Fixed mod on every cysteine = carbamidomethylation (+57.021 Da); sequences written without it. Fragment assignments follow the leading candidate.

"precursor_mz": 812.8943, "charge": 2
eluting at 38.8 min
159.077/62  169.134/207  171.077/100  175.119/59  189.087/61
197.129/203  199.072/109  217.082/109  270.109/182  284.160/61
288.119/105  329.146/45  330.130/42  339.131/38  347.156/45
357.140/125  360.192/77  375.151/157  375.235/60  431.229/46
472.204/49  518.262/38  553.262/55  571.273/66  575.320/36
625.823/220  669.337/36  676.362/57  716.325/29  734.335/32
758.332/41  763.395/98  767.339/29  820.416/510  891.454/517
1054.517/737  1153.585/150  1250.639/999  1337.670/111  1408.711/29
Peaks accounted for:
mz,ion
175.12,y1
375.24,y3
575.32,y5
676.36,y6
763.40,y7
820.42,y8
891.45,y9
1054.52,y10
1153.59,y11
1250.64,y12
625.82,y12(2+)
1337.67,y13
669.34,y13(2+)
1408.71,y14
217.08,b2
288.12,b3
375.15,b4
472.20,b5
571.27,b6
734.34,b7
199.07,b2-18
270.11,b3-18
357.14,b4-18
553.26,b6-18
716.33,b7-18
189.09,a2
347.16,a4
159.08,int AS
169.13,int PV-28
197.13,int PV
284.16,int SPV
360.19,int PVY
431.23,int PVYA
Best match: N(deam)TASPVYAGSTAESLR
Confidence: 99%
Formula: C68H109N19O27 | Calculated monoisotopic mass: 1623.7740 Da | Precursor mass error: +0.0 ppm | Bonds covered: 12 of 15 | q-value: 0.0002 | Species: Synechocystis sp. | Observed mass: 1623.774 Da

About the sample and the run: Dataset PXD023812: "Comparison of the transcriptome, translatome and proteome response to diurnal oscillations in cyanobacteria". The sample analysed here came from Synechocystis sp. PCC 6803 substr. GT-I. The sample: strain: PCC 6803 substrain GT-I; material: cells; medium: BG-11; setting: turbidostat photobioreactor, artificial day-night light regime, 7% CO2. The digestion used trypsin. How were the spectra acquired? On Q Exactive HF, using HCD.